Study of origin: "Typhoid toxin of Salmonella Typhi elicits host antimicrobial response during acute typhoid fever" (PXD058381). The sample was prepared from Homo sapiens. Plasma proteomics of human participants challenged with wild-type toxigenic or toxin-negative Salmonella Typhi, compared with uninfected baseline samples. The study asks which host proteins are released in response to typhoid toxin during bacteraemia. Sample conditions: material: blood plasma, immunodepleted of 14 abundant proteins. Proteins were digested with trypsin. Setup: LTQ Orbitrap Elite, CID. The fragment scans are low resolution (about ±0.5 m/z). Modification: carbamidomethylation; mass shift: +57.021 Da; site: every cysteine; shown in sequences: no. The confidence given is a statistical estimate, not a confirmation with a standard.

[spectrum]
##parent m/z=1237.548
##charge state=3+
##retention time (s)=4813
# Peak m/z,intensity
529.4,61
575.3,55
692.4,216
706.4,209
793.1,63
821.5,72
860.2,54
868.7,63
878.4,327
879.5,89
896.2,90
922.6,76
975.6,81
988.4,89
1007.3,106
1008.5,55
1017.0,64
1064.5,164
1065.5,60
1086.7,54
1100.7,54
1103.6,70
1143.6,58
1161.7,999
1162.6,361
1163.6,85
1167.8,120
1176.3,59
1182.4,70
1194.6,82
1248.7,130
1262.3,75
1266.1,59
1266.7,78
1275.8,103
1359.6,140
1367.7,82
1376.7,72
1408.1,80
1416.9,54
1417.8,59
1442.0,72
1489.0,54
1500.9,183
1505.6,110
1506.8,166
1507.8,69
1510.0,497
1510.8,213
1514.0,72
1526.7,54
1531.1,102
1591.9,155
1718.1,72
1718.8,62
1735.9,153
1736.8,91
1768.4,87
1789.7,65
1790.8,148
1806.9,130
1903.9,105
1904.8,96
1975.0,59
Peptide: ADDKVYPGEQYTYM[+15.9949]LLATEEQSPGEGDGNCVTR as its M+1 isotope (0.70); or ADDKVYPGEQ[+0.9840]YTYM[+15.9949]LLATEEQSPGEGDGNCVTR (0.10); or ADDKVYPGEQYTYM[+15.9949]LLATEEQ[+0.9840]SPGEGDGNCVTR (0.05)
Source protein: Ceruloplasmin (CP, P00450)
Residues: 145-177
Taxon: Homo sapiens
Neutral mass: 3709.622 Da (M+1 peak)
Ions assigned, taking the likeliest candidate: y6 at 706.4 | y7 at 821.5 | y8 at 878.4 | y9 at 1007.3 | y10 at 1064.5 | y11 at 1161.7 | y12 at 1248.7 | y13 at 1376.7 | y14 at 1505.6 | y16 at 1735.9 | y16^2+ at 868.7 | y17 at 1806.9 | y19^2+ at 1017.0 | y27^2+ at 1510.0 | b5 at 529.4 | b6 at 692.4 | b9 at 975.6 | b10 at 1103.6 | b12 at 1367.7 | b15 at 1790.8 | b15^2+ at 896.2 | b16 at 1903.9 | b17 at 1975.0 | b17^2+ at 988.4 | b20^2+ at 1167.8 | b25^2+ at 1416.9 | b28^2+ at 1531.1 | b31^2+ at 1718.1 | b32^2+ at 1768.4 | y11-18 at 1143.6 | y17-17 at 1789.7 | y27-18^2+ at 1500.9 | b10-17 at 1086.7 | b22-18^2+ at 1266.1 | b25-18^2+ or b25-17^2+ at 1408.1 | y8 iso1 at 879.5 | y10 iso1 at 1065.5 | y11 iso1 at 1162.6 | y16 iso1 at 1736.8 | b16 iso1 at 1904.8